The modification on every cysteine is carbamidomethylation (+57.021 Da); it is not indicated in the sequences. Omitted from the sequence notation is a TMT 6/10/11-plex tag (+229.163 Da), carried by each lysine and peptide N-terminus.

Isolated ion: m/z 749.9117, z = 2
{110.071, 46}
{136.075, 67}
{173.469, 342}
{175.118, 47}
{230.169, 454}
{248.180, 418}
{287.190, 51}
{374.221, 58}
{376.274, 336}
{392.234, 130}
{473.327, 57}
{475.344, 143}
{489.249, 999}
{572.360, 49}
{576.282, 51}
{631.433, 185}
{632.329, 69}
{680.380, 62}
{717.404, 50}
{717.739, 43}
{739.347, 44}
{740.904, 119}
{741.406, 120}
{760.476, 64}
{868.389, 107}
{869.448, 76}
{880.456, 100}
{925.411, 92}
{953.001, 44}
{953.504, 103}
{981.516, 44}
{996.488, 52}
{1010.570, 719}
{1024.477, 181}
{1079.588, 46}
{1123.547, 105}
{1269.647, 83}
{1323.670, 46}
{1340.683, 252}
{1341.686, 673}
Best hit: GSN(+0.98)SYEGVVK
Conf.: 0.99
Theoretical neutral mass: 1497.8081 Da | Mass error: +0.5 ppm | Explained intensity: 59% | Cleavages seen: 9 of 9 | Protein match: NADP-dependent oxidoreductase domain-containing protein (CTHT_0042070, G0SAF3) | Protein positions: 85-94 | Species: Chaetomium thermophilum | Order not shown by the fragments: none
Ions assigned:
y1: 376.274
y2: 475.344
y4: 631.433
y5: 760.476
y7: 1010.570
b1: 287.190
b2: 374.221
b3: 489.249
b4: 576.282
b5: 739.347
b6: 868.389
b7: 925.411
b8: 1024.477
b9: 1123.547
a8: 996.488
precursor-18(2+): 740.904
immonium Y: 136.075
whole tag: 230.169
precursor-18(2+)+i: 741.406

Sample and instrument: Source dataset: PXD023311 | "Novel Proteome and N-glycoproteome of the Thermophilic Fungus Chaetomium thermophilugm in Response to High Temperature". Source organism: Thermochaetoides thermophila. Recorded for this sample: strain: CGMCC 3.17990; material: mycelium; medium: CCM medium; time: 3 days growth; temperature: 30, 50 and 55 °C mixed in one TMT set; fraction: 9. The digest was prepared with trypsin. MS instrument: Q Exactive Plus | fragmentation: HCD.